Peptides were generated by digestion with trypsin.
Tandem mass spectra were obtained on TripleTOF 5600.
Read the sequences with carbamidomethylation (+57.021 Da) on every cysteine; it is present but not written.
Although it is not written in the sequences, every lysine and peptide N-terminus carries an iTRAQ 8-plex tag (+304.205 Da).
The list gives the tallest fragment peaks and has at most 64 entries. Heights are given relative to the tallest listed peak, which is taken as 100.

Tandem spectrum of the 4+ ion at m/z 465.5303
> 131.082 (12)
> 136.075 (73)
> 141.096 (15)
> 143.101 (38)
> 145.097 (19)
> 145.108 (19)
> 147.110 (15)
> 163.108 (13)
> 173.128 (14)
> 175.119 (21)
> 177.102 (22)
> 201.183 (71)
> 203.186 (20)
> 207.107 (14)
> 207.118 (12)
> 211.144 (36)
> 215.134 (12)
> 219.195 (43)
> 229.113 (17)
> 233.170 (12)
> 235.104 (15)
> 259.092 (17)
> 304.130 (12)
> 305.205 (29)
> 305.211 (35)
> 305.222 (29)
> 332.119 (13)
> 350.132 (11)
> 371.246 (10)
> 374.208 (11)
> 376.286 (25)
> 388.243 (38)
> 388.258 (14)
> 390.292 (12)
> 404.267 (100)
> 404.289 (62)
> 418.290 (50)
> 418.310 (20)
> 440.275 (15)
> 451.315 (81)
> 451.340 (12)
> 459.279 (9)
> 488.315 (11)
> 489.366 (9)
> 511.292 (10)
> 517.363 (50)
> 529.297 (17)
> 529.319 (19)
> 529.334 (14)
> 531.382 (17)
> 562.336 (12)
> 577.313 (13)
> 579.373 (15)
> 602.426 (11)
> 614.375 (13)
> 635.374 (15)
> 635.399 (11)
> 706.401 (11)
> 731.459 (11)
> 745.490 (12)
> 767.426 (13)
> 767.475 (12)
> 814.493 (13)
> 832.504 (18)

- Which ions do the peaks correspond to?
  y1 (451.315) | b2 (517.363) | cleaved tag (305.211) | a1 (376.286) | b5 (832.504) | y2 (579.373) | b5-18 (814.493) | a2 (489.366)

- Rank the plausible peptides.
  {"VLLDSFISTQK": 0.98}

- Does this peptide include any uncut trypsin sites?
  None were missed.

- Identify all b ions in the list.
  b2 and b5.

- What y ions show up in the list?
  y1 and y2.